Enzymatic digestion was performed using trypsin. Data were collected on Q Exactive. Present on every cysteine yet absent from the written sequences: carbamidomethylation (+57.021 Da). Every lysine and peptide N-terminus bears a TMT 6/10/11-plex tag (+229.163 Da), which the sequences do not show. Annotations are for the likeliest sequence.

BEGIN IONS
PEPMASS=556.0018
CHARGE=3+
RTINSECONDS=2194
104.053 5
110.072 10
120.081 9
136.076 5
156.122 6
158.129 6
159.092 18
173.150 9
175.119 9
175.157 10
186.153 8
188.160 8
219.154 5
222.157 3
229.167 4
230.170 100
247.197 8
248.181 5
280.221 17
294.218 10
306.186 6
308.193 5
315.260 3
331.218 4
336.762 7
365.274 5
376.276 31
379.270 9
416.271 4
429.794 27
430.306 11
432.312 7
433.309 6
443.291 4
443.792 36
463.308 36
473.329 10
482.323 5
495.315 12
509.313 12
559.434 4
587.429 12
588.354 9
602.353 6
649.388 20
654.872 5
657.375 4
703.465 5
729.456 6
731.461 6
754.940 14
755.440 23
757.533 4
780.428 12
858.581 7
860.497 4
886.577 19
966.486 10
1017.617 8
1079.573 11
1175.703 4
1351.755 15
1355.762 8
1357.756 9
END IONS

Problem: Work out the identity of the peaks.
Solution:
y1 +K: 376.276
y2 +S: 463.308
y3 +W: 649.388
y4 +M: 780.428
y6 +GE: 966.486
y7 +L: 1079.573
b1 +K: 587.429
b1(2+): 294.218
b3 +LG: 757.533
b3(2+): 379.270
b4 +E: 886.577
b4(2+): 443.792
b5 +M: 1017.617
b5(2+): 509.313
b6(2+) +W: 602.353
a1: 559.434
a4: 858.581
imm. M: 104.053
imm. W: 159.092
intact tag: 230.170

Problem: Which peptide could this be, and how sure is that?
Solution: KLGEMWSK - confident, 99%

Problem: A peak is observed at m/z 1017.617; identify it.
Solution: The ion at m/z 1017.617 is b5, corresponding to the first 5 residues (KLGEM), charge 1+.

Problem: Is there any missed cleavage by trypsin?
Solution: The chain stayed uncut after K1, which makes 1.

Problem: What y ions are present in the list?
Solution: y1, y2, y3, y4, y6 and y7.

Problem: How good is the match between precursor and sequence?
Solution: m/z calculated: 556.0037. Resulting error: -3.4 ppm.